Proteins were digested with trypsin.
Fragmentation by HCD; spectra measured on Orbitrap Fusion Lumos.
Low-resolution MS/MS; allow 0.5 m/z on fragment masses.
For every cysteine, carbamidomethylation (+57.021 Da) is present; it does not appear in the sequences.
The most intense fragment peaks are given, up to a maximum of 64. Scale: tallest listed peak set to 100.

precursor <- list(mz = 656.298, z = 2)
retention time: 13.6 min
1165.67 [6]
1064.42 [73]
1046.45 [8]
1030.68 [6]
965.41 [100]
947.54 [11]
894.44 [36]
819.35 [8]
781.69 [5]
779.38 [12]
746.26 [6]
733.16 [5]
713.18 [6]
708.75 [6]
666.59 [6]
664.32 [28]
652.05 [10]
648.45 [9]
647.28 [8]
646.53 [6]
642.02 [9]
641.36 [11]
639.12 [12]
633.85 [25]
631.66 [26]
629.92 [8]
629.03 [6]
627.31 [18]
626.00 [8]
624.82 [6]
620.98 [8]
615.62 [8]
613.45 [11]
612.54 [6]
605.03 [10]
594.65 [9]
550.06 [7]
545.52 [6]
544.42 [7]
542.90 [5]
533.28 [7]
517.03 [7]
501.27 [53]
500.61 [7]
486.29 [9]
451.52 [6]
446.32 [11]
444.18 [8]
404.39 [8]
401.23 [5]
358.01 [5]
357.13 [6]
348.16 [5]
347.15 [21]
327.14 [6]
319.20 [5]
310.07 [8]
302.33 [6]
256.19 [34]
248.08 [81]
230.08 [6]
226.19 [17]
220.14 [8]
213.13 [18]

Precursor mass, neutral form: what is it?
A neutral mass of 1310.581 Da follows from (m/z − 1.00728) × 2.

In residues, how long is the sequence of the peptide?
11 residues.

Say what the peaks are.
220.14: a2+, 230.08: b2-H2O+, 248.08: b2+, 319.20: a3+, 347.15: b3+, 501.27: y4+, 533.28: b5+, 664.32: y5+, 779.38: y6+, 894.44: y7+, 947.54: y8-H2O+, 965.41: y8+, 1046.45: y9-H2O+, 1064.42: y9+

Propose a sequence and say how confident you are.
SCVADDYPKEK - 99%

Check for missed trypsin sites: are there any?
No cut occurred after K9, so the count is 1.

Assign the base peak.
The peak at m/z 965.41 belongs to y8+, i.e. the last 8 residues (ADDYPKEK), charge 1+.